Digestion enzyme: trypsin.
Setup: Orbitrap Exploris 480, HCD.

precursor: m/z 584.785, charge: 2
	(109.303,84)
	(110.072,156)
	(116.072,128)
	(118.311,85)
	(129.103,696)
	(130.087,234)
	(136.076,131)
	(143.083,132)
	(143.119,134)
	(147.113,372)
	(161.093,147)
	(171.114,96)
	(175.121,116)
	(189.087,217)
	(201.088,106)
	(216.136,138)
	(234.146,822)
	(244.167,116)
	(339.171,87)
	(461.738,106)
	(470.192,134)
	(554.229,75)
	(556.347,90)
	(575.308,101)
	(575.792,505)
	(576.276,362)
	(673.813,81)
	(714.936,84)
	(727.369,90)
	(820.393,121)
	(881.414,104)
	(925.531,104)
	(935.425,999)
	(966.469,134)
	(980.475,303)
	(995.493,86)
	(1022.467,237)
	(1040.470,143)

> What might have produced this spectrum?
* STVDRFNDSK, very high

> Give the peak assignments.
129.103 y1-18 | 130.087 y1-17 | 147.113 y1 | 161.093 a2 | 189.087 b2 | 216.136 y2-18 | 234.146 y2 | 576.276 precursor-17^2 | 820.393 b7 | 881.414 y7 | 935.425 b8 | 980.475 y8 | 1022.467 b9

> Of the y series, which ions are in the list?
y1, y2, y7 and y8.

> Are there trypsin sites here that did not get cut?
The missed-cleavage count is 1, with no cut after R5.

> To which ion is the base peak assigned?
The peak at m/z 935.425 is b8: the first 8 residues (STVDRFND), charge 1+.

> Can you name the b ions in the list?
b2, b7, b8 and b9.